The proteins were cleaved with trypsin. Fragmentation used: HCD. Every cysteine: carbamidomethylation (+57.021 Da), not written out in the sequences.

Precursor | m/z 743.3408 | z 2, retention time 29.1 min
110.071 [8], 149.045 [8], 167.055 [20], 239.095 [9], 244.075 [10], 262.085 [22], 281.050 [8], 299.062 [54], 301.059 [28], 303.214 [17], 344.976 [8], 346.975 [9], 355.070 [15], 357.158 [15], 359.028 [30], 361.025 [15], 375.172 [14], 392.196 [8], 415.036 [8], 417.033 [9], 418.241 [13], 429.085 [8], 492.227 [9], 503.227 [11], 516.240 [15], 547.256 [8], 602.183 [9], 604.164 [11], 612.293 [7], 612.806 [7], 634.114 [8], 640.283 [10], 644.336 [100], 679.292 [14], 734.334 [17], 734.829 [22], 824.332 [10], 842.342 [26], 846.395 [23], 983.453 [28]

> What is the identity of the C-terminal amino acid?
Lysine, K.

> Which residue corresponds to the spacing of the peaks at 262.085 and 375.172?
The step is 113.087; leucine or isoleucine (L/I) has residue mass 113.084 and matches it.

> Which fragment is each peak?
y2	303.214
y3	418.241
y5	644.336
y7	846.395
y8	983.453
y8^2+	492.227
y10^2+	612.806
b2	262.085
b3	375.172
b4	503.227
b5	640.283
b7	842.342
y9-H2O^2+	547.256
b2-H2O	244.075
b3-H2O	357.158
b7-H2O	824.332
a5	612.293
parent-H2O^2+	734.334
parent-NH3^2+	734.829
imm H	110.071

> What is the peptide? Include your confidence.
#1 CTLQHSDPEDRK (confidence 0.99)